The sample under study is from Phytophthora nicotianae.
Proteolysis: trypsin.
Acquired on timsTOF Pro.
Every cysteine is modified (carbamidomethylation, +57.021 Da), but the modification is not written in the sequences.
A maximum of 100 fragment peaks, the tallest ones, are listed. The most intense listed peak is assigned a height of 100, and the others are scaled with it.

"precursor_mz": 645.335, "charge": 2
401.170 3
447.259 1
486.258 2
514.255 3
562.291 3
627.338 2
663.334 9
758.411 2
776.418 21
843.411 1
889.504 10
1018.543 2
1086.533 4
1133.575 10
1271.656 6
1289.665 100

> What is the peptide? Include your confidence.
GVDEILTDKDGK - 99%

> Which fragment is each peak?
447.259	y4
562.291	y5
663.334	y6
776.418	y7
889.504	y8
1018.543	y9
1133.575	y10
401.170	b4
514.255	b5
627.338	b6
843.411	b8
486.258	b9(2+)
1086.533	b10
758.411	y7-18
1289.665	precursor

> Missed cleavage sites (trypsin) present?
1 (after K9).